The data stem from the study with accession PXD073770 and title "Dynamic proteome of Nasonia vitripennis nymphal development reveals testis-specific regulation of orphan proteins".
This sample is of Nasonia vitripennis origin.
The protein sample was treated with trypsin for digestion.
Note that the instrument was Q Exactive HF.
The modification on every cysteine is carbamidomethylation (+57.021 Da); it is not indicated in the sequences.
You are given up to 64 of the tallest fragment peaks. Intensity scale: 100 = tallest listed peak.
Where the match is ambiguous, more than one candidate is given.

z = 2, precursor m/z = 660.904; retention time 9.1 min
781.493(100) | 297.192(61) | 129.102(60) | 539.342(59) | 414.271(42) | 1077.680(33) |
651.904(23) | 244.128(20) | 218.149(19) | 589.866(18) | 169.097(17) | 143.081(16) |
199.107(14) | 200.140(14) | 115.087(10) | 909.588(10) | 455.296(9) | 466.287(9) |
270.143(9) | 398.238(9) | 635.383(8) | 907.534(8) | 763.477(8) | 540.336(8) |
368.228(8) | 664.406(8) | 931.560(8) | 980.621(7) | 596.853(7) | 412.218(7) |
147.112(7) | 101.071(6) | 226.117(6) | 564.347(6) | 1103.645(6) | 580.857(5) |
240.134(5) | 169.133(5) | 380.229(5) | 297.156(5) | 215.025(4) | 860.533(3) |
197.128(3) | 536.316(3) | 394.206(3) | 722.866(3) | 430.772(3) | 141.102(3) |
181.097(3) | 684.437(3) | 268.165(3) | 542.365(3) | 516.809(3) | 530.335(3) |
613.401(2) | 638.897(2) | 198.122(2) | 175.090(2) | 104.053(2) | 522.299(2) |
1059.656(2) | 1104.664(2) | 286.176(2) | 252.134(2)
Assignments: 147.112 (y1); 218.149 (y2); 414.271 (y4); 542.365 (y5); 613.401 (y6); 684.437 (y7); 781.493 (y8); 909.588 (y9); 455.296 (y9++); 980.621 (y10); 1077.680 (y11); 539.342 (y11++); 589.866 (y12++); 143.081 (b2); 244.128 (b3); 412.218 (b5); 907.534 (b10); 1103.645 (b12); 129.102 (y1-H2O); 200.140 (y2-H2O); 580.857 (y12-H2O++); 226.117 (b3-H2O); 394.206 (b5-H2O); 522.299 (b6-H2O); 115.087 (a2); 651.904 (precursor-H2O++); 141.102 (PA-CO internal); 169.097 (PA internal); 169.133 (PV-CO internal); 181.097 (TP-H2O internal); 197.128 (PV internal); 199.107 (TP internal); 240.134 (PAA internal); 252.134 (ATP-H2O internal); 268.165 (PVA internal); 270.143 (ATP internal); 297.192 (PAK internal); 368.228 (AKPA internal); 398.238 (TPAK internal); 536.316 (PAKPAA internal); 564.347 (PAAKPV internal)
Likeliest peptide: AATPAKPAAKPVAK 99%
Modified residues: none; Chemical formula: C60H105N17O16; Backbone bonds with an ion: 11 of 13; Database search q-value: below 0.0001; Taxon: Nasonia vitripennis; Stretches of unproven order: P11-V12